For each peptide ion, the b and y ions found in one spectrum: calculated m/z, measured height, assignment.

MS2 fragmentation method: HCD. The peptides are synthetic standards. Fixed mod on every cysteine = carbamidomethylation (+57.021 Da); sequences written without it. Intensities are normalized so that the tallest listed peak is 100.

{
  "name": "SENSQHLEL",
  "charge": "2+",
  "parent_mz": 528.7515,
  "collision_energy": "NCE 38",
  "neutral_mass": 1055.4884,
  "moz": [132.102,217.082,261.145,331.125,342.141,374.229,418.157,511.287,546.215,639.346,683.274,726.378,796.358,840.421,925.401,969.464],
  "h": [41,100,4,8,2,3,7,46,7,2,14,8,5,15,3,1],
  "assignment": ["y1","b2","y2","b3","b6 2+","y3","b4","y4","b5","y5","b6","y6","b7","y7","b8","y8"]
}

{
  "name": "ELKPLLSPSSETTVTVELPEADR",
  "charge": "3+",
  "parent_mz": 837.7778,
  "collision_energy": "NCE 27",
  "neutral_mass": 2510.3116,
  "moz": [175.119,243.134,290.146,294.143,350.685,361.183,371.229,464.740,490.226,515.264,581.366,587.278,591.324,641.848,665.846,692.372,694.450,700.362,741.906,781.482,829.405,841.964,865.926,906.485,909.442,928.473,965.567,1022.526,1029.521,1052.599,1071.052,1128.589,1181.641,1229.637,1282.689,1330.685,1383.737,1482.805,1583.853],
  "h": [9,3,1,7,2,7,5,2,3,2,3,100,2,4,4,3,16,47,3,13,99,3,2,4,1,42,3,2,95,2,2,22,4,10,5,4,5,6,1],
  "assignment": ["y1","b2","y2","y5 2+","y6 2+","y3","b3","y8 2+","y4","y9 2+","b5","y5","b11 2+","b12 2+","y12 2+","b13 2+","b6","y6","b14 2+","b7","y7","b16 2+","y16 2+","b17 2+","y17 2+","y8","b9","y19 2+","y9","b10","y20 2+","y10","b11","y11","b12","y12","b13","b14","b15"]
}

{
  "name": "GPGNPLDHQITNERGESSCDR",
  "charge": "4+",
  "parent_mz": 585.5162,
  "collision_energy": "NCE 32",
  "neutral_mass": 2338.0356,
  "moz": [155.081,175.119,212.103,326.146,458.717,483.707,537.209,563.585,601.927,605.249,624.241,639.622,651.310,655.773,671.973,709.987,712.315,728.994,761.345,776.344,810.305,844.874,902.387,958.929,1007.456],
  "h": [15,8,5,6,1,2,1,10,6,6,2,8,1,24,100,8,27,32,1,21,2,16,20,5,6],
  "assignment": ["b2","y1","b3","b4","b9 2+","y8 2+","y4","y14 3+","y15 3+","y10 2+","y5","y16 3+","b7","y11 2+","y17 3+","y18 3+","y12 2+","y19 3+","y20 3+","y13 2+","y7","y14 2+","y15 2+","y16 2+","y17 2+"]
}

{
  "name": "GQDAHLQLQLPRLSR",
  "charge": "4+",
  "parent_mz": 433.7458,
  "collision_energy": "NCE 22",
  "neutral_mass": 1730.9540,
  "moz": [186.087,301.114,311.651,314.698,328.210,371.240,375.680,408.591,435.269,454.277,477.956,491.811,509.210,516.299,519.955,555.841,558.985,612.383,680.912,750.353],
  "h": [8,1,1,1,1,1,1,1,4,8,10,6,1,100,1,7,1,7,1,1],
  "assignment": ["b2","b3","b6 2+","y5 2+","y8 3+","y6 2+","b7 2+","y10 3+","y7 2+","y11 3+","y12 3+","y8 2+","b5","y13 3+","b14 3+","y9 2+","y14 3+","y10 2+","y11 2+","b7"]
}

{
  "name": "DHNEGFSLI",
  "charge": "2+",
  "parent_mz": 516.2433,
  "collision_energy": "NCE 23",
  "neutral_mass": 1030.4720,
  "moz": [132.102,245.186,700.269,787.301,900.385],
  "h": [99,76,51,100,78],
  "assignment": ["y1","y2","b6","b7","b8"]
}

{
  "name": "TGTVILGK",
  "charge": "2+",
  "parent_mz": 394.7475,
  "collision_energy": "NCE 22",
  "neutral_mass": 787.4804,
  "moz": [147.113,159.076,204.134,260.124,315.713,317.218,359.193,430.302,472.277,529.371,630.419,687.440],
  "h": [21,57,28,20,14,32,11,65,12,50,100,64],
  "assignment": ["y1","b2","y2","b3","y6 2+","y3","b4","y4","b5","y5","y6","y7"]
}

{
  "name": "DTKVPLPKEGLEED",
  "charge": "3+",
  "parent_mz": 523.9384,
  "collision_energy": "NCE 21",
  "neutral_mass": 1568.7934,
  "moz": [134.045,217.082,263.087,271.153,327.695,345.177,376.221,392.130,440.269,444.245,458.717,504.790,533.301,541.298,589.843,654.364,677.367,691.278,718.885,751.435,819.373,916.426,1065.594],
  "h": [47,2,18,10,8,7,1,2,1,40,17,1,1,21,11,100,1,1,49,2,1,15,1],
  "assignment": ["y1","b2","y2","b5 2+","b6 2+","b3","b7 2+","y3","b8 2+","b4","y8 2+","b9 2+","b10 2+","b5","b11 2+","b12 2+","y12 2+","y6","b13 2+","b7","y7","y8","b10"]
}

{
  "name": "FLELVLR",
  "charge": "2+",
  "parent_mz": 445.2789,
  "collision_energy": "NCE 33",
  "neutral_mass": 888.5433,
  "moz": [175.119,261.160,288.203,387.271,390.202,500.355,629.398,742.482],
  "h": [14,18,7,11,4,33,100,23],
  "assignment": ["y1","b2","y2","y3","b3","y4","y5","y6"]
}

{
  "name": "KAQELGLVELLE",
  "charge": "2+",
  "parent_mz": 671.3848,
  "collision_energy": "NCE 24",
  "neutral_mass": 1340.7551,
  "moz": [148.060,200.139,261.145,328.198,370.719,374.229,420.253,457.241,484.774,503.271,541.316,570.325,597.858,602.340,627.346,715.424,740.430,772.445,839.499,885.529,968.541,1014.572,1081.625,1194.709],
  "h": [28,1,84,4,1,14,12,6,72,13,100,13,33,5,3,1,15,2,21,1,58,1,78,9],
  "assignment": ["y1","b2","y2","b3","b7 2+","y3","b8 2+","b4","b9 2+","y4","b10 2+","b5","b11 2+","y5","b6","y6","b7","y7","b8","y8","b9","y9","b10","b11"]
}

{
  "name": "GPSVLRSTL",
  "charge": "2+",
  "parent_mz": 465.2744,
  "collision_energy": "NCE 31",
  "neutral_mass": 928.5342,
  "moz": [132.102,155.081,233.150,242.114,305.687,341.182,436.764,476.283,589.367,610.367,688.435,697.399,775.467,798.447,872.520],
  "h": [6,24,2,14,1,2,10,19,66,3,31,2,100,3,1],
  "assignment": ["y1","b2","y2","b3","b6 2+","b4","y8 2+","y4","y5","b6","y6","b7","y7","b8","y8"]
}

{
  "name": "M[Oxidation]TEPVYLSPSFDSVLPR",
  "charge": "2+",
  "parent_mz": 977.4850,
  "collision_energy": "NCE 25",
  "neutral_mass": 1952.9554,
  "moz": [175.119,249.090,272.172,378.133,385.256,475.186,484.324,571.356,574.254,686.383,690.862,737.317,788.922,833.452,850.401,853.443,920.484,937.434,1017.536,1104.568,1217.652,1380.716,1479.784,1569.714,1576.837,1682.798,1705.880],
  "h": [4,64,20,54,10,2,1,9,27,4,3,19,54,1,33,13,3,17,89,100,52,58,5,1,86,3,3],
  "assignment": ["y1","b2","y2","b3","y3","b4","y4","y5","b5","y6","y12 2+","b6","y14 2+","y7","b7","y15 2+","y8","b8","y9","y10","y11","y12","y13","b14","y14","b15","y15"]
}